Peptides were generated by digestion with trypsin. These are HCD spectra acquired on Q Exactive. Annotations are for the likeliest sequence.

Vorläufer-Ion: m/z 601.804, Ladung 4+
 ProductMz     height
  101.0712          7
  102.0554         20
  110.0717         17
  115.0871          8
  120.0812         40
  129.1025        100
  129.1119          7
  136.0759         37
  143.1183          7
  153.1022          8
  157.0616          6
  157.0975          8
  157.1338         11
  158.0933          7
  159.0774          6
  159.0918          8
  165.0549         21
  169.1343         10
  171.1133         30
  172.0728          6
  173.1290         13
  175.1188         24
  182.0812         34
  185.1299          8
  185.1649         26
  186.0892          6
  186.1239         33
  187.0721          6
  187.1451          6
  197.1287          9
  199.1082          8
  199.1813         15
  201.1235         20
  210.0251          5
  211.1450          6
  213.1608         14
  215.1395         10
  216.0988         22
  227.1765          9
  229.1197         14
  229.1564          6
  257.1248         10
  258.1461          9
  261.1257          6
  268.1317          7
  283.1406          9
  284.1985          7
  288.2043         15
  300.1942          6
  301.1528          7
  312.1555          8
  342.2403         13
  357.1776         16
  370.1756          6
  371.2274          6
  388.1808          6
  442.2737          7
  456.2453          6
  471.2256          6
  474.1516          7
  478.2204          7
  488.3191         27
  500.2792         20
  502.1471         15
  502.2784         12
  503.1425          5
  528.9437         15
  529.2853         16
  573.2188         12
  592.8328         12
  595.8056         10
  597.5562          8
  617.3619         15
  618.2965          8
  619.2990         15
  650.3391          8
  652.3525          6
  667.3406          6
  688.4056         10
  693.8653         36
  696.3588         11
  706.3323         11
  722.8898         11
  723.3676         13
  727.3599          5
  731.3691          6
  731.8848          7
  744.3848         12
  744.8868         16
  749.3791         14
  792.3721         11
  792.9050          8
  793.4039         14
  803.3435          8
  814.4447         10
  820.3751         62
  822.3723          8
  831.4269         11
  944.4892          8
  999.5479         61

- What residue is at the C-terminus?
  Residue: arginine (R).

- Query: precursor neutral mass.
  Evaluating 4 × (m/z − 1.00728) gives 2403.187 Da.

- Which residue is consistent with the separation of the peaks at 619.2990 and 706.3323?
  The gap comes to 87.0333. The residue that fits is serine (S), residue mass 87.0320.

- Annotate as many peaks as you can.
  175.12 [y(1)]; 288.20 [y(2)]; 488.32 [y(4)]; 617.36 [y(5)]; 688.41 [y(6)]; 999.55 [y(9)]; 500.28 [y(9)++]; 592.83 [y(11)++]; 650.34 [y(12)++]; 693.87 [y(13)++]; 744.38 [y(14)++]; 792.91 [y(15)++]; 528.94 [y(15)+++]; 619.30 [b(4)]; 706.33 [b(5)]; 820.38 [b(6)]; 158.09 [y(1)-NH3]; 301.15 [b(4)-H2O++]; 803.34 [b(6)-NH3]; 792.37 [b(14)-H2O++]; 597.56 [precursor-NH3++++]; 312.16 [PVD internal]; 388.18 [SDGK internal]; 102.06 [imm E]; 120.08 [imm F]; 129.11 [imm R]; 159.09 [imm W]; 744.89 [y(14)++ 13C]; 793.40 [y(15)++ 13C]

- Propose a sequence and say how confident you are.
  WRFESNPTSDGKPVDAESLLR
Confidence: near certain, 99%

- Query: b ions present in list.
  b4, b5 and b6.

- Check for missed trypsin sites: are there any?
  Yes, 1: after R2.

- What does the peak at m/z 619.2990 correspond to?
  m/z 619.2990, ion b(4), the first 4 residues (WRFE), charge 1+.

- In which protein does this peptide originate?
  Fe2OG dioxygenase domain-containing protein (AXG93_2117s1070, A0A176VMT6), residues 226 to 246 (other genes whose proteins hold it: 1).